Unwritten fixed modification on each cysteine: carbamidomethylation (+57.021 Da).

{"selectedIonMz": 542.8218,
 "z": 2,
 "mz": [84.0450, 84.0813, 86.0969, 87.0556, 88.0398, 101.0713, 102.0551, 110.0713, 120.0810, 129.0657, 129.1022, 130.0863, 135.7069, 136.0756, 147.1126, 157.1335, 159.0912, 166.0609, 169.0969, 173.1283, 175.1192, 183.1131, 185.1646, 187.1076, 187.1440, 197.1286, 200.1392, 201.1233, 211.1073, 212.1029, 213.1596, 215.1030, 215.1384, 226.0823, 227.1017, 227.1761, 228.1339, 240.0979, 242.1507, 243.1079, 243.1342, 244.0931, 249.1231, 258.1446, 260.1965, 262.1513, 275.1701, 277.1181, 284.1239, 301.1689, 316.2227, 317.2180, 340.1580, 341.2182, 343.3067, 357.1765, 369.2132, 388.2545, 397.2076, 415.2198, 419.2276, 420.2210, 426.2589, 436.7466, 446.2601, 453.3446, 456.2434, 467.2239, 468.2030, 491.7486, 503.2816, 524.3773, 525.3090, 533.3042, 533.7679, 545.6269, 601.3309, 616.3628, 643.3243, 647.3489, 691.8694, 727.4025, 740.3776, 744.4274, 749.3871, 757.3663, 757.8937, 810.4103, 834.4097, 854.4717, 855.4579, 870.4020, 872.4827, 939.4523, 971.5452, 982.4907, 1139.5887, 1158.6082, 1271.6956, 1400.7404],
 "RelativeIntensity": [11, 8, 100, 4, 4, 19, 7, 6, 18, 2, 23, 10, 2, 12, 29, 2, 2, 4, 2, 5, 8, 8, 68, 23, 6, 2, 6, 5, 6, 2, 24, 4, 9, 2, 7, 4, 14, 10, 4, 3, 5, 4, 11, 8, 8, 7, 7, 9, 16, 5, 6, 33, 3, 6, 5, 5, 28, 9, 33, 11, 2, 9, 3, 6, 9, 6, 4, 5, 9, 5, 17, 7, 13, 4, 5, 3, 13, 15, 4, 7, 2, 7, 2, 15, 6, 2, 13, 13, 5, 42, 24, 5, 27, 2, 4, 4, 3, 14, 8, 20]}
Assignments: 84.05 is Q-NH3 immonium, 84.08 is K-NH3 immonium, 86.10 is L/I immonium, 88.04 is D immonium, 101.07 is Q immonium, 129.10 is y(1)-H2O, 130.09 is y(1)-NH3, 147.11 is y(1), 185.16 is a(2), 213.16 is b(2), 258.14 is y(2)-NH3, 275.17 is y(2), 341.22 is b(3), 357.18 is internal QLD, 388.25 is y(3), 436.75 is y(7)++, 503.28 is y(4), 616.36 is y(5), 727.40 is y(6)-NH3, 744.43 is y(6), 854.47 is y(7)-H2O, 855.46 is y(7)-NH3, 872.48 is y(7), 971.55 is y(8)
Best candidate: LVQQLDLQK
How sure: 99%
Alternative assignments: none found
Modifications: none; Molecular formula: C48H85N13O15; Monoisotopic mass: 1083.6288 Da; Error: +0.2 ppm; Matched intensity: 45%; Bonds covered: 8 of 8; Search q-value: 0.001; Observed mass: 1083.629 Da; Order not fixed by the main ion series: none

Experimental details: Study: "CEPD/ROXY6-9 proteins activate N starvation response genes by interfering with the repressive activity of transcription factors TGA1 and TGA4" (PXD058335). In terms of species, the sample is from Arabidopsis thaliana. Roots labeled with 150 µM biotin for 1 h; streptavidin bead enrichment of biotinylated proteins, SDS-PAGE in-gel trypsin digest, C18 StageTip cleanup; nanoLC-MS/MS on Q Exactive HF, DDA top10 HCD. Digestion protease: trypsin. Measured on Q Exactive HF. Peaks come from MaxQuant's processed lists, in which most multiply charged fragments are given as 1+.